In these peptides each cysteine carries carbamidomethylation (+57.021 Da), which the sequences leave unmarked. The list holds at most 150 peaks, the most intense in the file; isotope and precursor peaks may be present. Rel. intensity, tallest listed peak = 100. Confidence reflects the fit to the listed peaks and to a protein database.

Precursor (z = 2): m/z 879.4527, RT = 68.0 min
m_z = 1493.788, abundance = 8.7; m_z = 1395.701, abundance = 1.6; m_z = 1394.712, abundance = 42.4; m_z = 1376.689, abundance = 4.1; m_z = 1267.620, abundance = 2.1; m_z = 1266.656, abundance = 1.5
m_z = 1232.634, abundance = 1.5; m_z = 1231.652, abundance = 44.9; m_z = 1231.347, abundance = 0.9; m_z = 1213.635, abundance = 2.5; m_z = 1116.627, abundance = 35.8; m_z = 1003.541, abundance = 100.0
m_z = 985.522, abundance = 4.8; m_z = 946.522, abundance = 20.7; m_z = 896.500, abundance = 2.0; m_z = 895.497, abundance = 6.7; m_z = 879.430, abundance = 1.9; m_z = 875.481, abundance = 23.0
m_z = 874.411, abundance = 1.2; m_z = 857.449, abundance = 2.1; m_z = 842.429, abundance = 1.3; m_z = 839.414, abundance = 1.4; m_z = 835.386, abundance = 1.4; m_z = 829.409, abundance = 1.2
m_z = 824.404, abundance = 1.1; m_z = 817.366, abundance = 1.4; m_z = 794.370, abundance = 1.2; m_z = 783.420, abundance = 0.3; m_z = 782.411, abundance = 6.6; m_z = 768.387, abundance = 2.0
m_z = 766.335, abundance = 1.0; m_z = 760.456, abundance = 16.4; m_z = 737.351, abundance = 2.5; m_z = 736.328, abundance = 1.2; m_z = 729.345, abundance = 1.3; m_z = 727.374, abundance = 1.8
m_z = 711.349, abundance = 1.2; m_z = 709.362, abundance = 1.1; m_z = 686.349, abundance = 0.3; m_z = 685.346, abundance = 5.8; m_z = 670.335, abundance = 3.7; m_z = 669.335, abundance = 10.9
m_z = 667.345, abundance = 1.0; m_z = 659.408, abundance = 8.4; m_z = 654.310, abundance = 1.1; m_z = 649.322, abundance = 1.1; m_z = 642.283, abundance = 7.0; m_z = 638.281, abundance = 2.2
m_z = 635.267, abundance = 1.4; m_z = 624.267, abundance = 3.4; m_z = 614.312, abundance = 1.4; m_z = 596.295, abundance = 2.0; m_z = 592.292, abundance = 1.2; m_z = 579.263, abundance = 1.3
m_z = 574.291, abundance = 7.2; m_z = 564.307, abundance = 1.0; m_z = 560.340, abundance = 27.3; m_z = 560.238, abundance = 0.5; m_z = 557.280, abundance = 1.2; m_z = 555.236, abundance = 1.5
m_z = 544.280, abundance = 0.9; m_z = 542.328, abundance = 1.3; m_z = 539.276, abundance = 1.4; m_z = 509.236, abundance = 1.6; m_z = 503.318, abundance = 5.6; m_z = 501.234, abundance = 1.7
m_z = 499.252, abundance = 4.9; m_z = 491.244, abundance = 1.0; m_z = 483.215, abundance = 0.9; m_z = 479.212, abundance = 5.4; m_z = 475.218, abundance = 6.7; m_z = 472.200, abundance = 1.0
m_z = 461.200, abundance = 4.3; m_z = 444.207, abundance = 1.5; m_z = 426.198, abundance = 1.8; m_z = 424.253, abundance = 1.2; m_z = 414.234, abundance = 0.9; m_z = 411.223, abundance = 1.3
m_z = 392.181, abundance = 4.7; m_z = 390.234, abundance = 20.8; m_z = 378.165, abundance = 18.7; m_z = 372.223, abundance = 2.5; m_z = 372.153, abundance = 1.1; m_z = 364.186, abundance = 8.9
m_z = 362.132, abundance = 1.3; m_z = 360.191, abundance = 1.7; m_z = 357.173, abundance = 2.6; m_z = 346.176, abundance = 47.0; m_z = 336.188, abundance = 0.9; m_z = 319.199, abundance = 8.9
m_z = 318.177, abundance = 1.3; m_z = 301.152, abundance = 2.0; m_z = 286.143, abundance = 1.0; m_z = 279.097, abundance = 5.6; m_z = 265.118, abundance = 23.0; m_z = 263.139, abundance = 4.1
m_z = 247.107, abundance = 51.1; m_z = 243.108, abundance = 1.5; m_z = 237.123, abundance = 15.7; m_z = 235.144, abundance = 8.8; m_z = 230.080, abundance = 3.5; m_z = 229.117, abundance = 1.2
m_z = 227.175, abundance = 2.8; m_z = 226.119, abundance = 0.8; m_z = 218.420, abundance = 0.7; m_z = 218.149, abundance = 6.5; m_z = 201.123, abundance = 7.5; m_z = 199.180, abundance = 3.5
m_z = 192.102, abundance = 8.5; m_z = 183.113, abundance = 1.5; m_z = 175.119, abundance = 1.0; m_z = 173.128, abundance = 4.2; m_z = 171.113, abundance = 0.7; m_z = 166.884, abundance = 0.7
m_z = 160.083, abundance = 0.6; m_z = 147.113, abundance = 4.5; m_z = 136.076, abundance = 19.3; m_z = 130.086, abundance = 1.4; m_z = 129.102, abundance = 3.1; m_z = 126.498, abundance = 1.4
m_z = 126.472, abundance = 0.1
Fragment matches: 147.113 -> y1 | 218.149 -> y2 | 319.199 -> y3 | 390.234 -> y4 | 503.318 -> y5 | 560.340 -> y6 | 659.408 -> y7 | 760.456 -> y8 | 875.481 -> y9 | 946.522 -> y10 | 1003.541 -> y11 | 1116.627 -> y12 | 1231.652 -> y13 | 1394.712 -> y14 | 1493.788 -> y15 | 265.118 -> b2 | 364.186 -> b3 | 642.283 -> b5 | 129.102 -> y1-H2O | 130.086 -> y1-NH3 | 201.123 -> y2-NH3 | 372.223 -> y4-H2O | 542.328 -> y6-H2O | 985.522 -> y11-H2O | 1213.635 -> y13-H2O | 247.107 -> b2-H2O | 346.176 -> b3-H2O | 509.236 -> b4-H2O | 624.267 -> b5-H2O | 737.351 -> b6-H2O | 794.370 -> b7-H2O | 237.123 -> a2 | 336.188 -> a3 | 171.113 -> int(LG) | 229.117 -> int(DL) | 235.144 -> int(VY-CO) | 263.139 -> int(VY) | 279.097 -> int(YD) | 378.165 -> int(VYD) | 392.181 -> int(YDL) | 479.212 -> int(TVYD) | 136.076 -> imm Y
Putative peptide: YTVYDLGADTVGIATAK (secure, 99%)
Modified residues: none | Molecular formula: C79H124N18O27 | Calculated monoisotopic mass: 1756.8883 Da | Error: +1.4 ppm | Explained intensity: 79% | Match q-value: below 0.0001 | Protein: Peptidase A1 domain-containing protein (SMACR_03712, A0A8S8ZYK3) | Species: Sordaria macrospora | Observed mass: 1756.891 Da | Stretches of unproven order: Y1-T2

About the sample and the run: This one is from Sordaria macrospora. Digestion: trypsin.